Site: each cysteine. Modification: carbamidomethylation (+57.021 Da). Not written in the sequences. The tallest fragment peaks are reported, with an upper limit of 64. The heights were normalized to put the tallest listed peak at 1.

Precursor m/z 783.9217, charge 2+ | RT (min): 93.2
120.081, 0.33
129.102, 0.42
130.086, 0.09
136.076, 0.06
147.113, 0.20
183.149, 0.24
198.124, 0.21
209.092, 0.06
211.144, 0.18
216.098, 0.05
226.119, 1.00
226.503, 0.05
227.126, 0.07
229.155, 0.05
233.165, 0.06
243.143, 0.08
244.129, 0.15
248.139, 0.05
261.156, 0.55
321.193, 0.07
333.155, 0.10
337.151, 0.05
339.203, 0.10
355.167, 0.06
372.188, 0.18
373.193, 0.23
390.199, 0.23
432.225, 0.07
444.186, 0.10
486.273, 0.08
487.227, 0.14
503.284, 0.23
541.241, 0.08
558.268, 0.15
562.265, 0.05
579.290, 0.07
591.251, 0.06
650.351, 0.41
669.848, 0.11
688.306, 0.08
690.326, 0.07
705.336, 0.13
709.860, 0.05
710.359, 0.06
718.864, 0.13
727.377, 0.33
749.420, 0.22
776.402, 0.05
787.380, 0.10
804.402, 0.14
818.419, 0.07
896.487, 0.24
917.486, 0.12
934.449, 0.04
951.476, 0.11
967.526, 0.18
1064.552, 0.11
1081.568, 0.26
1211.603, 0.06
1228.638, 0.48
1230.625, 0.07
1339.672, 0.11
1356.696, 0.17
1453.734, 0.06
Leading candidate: IPQFNAFVFLENK
ID confidence: 99%
Mods: none
Calculated monoisotopic mass: 1565.8242 Da
Bonds covered: 12 of 12
Peak assignments: {"y1": 147.113, "y2": 261.156, "y3": 390.199, "y4": 503.284, "y5": 650.351, "y6": 749.420, "y7": 896.487, "y8": 967.526, "y9": 1081.568, "y10": 1228.638, "y11": 1356.696, "y12(2+)": 727.377, "b2": 211.144, "b3": 339.203, "b4": 486.273, "b7": 818.419, "b8": 917.486, "b9": 1064.552, "y1-H2O": 129.102, "y1-NH3": 130.086, "y2-H2O": 243.143, "y2-NH3": 244.129, "y3-H2O": 372.188, "y10-NH3": 1211.603, "y11-NH3": 1339.672, "y11-H2O(2+)": 669.848, "y12-NH3(2+)": 718.864, "b3-H2O": 321.193, "a2": 183.149, "int(PQ-CO)": 198.124, "int(PQ)": 226.119, "int(FNA)": 333.155, "int(NAFV)": 432.225, "int(PQFN)": 487.227, "int(PQFNA)": 558.268, "int(PQFNAF)": 705.336, "imm(F)": 120.081}

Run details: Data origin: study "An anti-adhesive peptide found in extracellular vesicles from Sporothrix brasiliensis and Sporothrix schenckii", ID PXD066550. Origin (species): Sporothrix sp. The proteins were cleaved with trypsin. Mass spectrometer: Orbitrap Exploris 480. Fragmentation method: HCD.